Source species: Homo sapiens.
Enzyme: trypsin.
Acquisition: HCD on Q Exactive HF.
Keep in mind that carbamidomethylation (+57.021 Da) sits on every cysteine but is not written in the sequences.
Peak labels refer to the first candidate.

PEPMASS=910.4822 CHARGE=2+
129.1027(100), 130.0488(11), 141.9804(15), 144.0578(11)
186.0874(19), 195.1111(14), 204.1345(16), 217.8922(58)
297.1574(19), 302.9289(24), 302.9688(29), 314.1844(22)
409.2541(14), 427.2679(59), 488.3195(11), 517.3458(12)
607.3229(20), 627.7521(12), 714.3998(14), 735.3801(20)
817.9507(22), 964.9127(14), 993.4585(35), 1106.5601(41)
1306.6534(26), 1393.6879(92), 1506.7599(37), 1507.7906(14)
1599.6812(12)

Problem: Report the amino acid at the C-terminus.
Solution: Lysine, symbol K.

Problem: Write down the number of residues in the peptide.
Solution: 16 residues long.

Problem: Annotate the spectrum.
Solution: y1-H2O at 129.1027 | b2 at 186.0874 | y2 at 204.1345 | b3-NH3 at 297.1574 | b3 at 314.1844 | b4-H2O at 409.2541 | b4 at 427.2679 | y5 at 607.3229 | y6 at 735.3801 | y14++ at 817.9507 | y8 at 993.4585 | y9 at 1106.5601 | y11 at 1306.6534 | y12 at 1393.6879 | y13 at 1506.7599

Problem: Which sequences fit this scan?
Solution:
  NAKISSLLEEQFQQGK: 99%

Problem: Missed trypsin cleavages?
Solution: 1 missed, following K3.